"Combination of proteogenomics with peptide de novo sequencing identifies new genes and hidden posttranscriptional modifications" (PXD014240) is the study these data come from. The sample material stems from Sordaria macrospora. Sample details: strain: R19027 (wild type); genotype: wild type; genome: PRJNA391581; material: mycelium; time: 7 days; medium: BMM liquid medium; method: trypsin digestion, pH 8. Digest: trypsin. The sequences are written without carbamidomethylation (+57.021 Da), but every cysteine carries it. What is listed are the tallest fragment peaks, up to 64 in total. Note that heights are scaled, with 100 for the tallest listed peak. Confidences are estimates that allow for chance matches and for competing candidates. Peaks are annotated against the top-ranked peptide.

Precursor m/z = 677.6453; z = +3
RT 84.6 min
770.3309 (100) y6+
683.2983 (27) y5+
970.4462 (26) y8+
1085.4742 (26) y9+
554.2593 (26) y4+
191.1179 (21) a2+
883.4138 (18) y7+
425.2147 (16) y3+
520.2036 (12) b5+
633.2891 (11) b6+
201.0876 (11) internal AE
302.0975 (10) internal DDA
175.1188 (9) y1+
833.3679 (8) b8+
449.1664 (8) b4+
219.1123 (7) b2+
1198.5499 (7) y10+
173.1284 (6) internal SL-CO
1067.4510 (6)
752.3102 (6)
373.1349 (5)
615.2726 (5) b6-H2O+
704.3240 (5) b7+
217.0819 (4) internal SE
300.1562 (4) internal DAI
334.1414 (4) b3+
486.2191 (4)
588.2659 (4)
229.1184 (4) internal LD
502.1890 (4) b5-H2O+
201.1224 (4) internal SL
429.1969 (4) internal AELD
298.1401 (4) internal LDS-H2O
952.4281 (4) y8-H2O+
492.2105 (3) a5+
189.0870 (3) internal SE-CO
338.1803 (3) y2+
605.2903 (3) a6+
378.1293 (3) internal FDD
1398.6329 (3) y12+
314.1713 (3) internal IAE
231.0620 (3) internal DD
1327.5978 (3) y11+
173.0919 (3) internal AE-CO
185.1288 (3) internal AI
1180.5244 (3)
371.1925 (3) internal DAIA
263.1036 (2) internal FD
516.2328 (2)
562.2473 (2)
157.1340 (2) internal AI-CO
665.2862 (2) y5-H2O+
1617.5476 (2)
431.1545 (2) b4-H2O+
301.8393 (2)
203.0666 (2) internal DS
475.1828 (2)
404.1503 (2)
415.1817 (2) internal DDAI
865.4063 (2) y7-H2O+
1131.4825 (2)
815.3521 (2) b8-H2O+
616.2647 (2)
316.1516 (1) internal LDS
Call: AFDDAIAELDSLSEESYR
Certainty: firm
Alternative assignments: n/a
Monoisotopic mass: 2029.9116 Da; Error: +1.2 ppm; Explained intensity: 91%; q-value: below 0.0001; From protein: 14-3-3 domain-containing protein (SMACR_04577, A0A8S9A2I6); Protein's organism: Sordaria macrospora; Measured neutral mass: 2029.914 Da; Cleavage: one end was not made by the enzyme; Stretches of unproven order: A1-F2